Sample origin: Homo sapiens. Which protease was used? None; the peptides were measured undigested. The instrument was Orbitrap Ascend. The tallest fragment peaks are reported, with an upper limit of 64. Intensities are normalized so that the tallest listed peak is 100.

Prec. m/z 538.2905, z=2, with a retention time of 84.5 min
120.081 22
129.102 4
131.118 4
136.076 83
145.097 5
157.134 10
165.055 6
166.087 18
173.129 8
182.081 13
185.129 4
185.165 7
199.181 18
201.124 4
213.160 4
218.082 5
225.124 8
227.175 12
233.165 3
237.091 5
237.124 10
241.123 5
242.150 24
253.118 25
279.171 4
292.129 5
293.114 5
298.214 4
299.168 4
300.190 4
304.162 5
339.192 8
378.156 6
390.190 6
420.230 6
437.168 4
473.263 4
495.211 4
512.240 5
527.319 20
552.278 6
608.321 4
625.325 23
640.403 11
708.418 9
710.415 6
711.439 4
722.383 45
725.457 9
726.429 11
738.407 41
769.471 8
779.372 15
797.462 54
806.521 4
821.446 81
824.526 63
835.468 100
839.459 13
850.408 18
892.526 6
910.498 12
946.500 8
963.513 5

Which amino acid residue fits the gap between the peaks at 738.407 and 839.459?
The gap amounts to 101.052; the matching residue is threonine (T) at residue mass 101.048.

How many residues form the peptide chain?
9 amino acid residues.

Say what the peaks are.
imm. F at 120.081, y1 at 166.087, y2 at 237.124, b5-H2O++ at 304.162, b7++ at 420.230, b4-NH3 at 495.211, b4 at 512.240, b5 at 625.325, a6 at 710.415, b6 at 738.407, b7-H2O at 821.446, b7 at 839.459, b8 at 910.498

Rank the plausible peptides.
RHMSLLTAF
Est. probability: 0.99
Could also be: n/a

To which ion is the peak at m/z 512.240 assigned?
That's b4 at m/z 512.240, in other words the first 4 residues (RHMS), charge 1+.

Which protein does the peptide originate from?
Dynactin subunit 1 (DCTN1, Q14203), residues 583 to 591.

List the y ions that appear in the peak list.
y1 and y2.

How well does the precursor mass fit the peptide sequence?
The deviation from the calculated m/z of 538.2895 is +1.9 ppm.